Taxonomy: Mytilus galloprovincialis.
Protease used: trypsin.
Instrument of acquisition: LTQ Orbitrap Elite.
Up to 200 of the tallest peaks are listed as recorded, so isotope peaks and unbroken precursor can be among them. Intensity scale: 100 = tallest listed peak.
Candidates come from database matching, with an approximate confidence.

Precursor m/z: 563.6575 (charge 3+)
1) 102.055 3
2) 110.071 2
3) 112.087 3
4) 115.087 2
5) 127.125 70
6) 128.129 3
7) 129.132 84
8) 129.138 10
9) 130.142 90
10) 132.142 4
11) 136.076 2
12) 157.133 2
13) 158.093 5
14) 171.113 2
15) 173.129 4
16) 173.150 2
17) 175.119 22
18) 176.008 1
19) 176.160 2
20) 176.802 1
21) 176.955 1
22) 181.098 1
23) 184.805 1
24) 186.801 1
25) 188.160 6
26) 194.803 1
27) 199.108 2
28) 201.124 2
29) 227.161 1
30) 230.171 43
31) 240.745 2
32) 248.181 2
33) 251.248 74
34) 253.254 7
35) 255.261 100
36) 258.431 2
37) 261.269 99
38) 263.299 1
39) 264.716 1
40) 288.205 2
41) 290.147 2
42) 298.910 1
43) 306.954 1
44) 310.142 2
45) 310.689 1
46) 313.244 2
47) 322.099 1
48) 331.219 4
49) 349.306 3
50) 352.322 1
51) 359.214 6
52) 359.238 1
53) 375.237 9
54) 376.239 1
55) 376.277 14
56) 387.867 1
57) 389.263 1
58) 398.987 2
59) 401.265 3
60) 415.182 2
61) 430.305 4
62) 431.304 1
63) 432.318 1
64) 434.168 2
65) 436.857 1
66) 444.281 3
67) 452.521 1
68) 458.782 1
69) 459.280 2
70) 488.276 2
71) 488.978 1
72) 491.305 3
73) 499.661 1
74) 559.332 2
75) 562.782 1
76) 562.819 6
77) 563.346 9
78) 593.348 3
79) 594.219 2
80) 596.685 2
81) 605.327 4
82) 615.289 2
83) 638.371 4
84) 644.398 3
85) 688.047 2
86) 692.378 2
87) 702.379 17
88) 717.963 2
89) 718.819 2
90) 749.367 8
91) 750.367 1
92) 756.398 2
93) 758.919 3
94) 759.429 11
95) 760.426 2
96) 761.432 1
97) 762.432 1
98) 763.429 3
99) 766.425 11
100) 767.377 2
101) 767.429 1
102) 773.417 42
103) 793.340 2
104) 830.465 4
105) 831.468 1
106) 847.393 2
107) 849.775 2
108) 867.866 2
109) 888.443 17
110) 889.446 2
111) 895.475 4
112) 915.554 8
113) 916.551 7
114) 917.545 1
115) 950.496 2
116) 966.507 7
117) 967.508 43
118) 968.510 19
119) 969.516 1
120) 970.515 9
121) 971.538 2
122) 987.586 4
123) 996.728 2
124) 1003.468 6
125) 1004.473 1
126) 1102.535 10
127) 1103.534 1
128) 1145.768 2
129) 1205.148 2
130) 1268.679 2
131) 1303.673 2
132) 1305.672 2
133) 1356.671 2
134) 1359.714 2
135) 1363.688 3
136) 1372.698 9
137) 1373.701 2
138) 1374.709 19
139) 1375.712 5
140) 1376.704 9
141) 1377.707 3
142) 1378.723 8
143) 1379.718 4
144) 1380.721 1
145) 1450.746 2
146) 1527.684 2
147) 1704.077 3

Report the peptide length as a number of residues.
Peptide length = 11 residues.

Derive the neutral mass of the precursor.
Result 1687.951 Da; calc: (m/z − 1.00728) × 3.

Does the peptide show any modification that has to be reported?
Yes, it is modified: a TMT 6/10/11-plex tag on the N-terminus and a TMT 6/10/11-plex tag on K1.

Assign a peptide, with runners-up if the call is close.
[TMT6plex]-K[TMT6plex]VDDAPTESLR
Conf.: high

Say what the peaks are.
imm(E) at 102.055 | imm(R-17) at 112.087 | tag reporter at 127.125 | tag reporter at 128.129 | tag reporter at 129.132 | tag reporter at 129.138 | tag reporter at 130.142 | y1-17 at 158.093 | y1 at 175.119 | cleaved tag at 230.171 | y2 at 288.205 | y3 at 375.237 | y3 M+1 at 376.239 | b3^2 at 401.265 | b4^2 at 458.782 | b7^2 at 593.348 | y5 at 605.327 | b9-18^2 at 692.378 | y6 at 702.379 | y7-17 at 756.398 | y7 at 773.417 | y8 at 888.443 | y8 M+1 at 889.446 | b5 at 987.586 | y9 at 1003.468 | y9 M+1 at 1004.473 | y10 at 1102.535 | y10 M+1 at 1103.534

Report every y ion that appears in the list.
y1, y2, y3, y5, y6, y7, y8, y9 and y10.

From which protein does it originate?
Exonuclease domain-containing protein (MGAL_10B035727, A0A8B6DAI3), residues 1003 to 1013.

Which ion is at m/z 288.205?
Assignment for m/z 288.205: y2, i.e. the last 2 residues (LR), charge 1+.

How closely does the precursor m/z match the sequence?
The expected m/z is 563.6576, making the error -0.2 ppm.